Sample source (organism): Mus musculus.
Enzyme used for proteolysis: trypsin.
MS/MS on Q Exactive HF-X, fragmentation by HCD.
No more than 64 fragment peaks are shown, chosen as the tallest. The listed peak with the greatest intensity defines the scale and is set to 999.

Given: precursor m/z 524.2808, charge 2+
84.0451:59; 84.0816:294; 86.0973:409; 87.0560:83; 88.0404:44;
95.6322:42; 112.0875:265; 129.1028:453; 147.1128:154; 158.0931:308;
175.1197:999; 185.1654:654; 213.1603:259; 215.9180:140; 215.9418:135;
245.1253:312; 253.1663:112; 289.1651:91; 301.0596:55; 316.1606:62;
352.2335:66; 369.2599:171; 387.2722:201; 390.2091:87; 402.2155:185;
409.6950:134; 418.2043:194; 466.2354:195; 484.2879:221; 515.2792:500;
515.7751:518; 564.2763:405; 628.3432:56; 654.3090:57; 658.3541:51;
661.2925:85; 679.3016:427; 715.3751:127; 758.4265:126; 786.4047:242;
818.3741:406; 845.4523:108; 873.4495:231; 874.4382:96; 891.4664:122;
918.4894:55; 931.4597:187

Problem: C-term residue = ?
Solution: Arginine [R].

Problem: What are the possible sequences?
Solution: VLRDSSGASR (almost certain, 99%)

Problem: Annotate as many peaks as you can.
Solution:
ion	m/z
L/I immonium	86.0973
D immonium	88.0404
R-17 immonium	112.0875
y1-17	158.0931
y1	175.1197
a2	185.1654
b2	213.1603
y2-17	245.1253
y3-17	316.1606
b3-17	352.2335
b3	369.2599
y4	390.2091
y8-17^2+	409.6950
y8^2+	418.2043
y9-17^2+	466.2354
b4	484.2879
precursor-18^2+	515.2792
precursor-17^2+	515.7751
y6	564.2763
b6	658.3541
y7-18	661.2925
y7	679.3016
b7	715.3751
b8	786.4047
y8-17	818.3741
a9	845.4523
b9	873.4495
y9-17	931.4597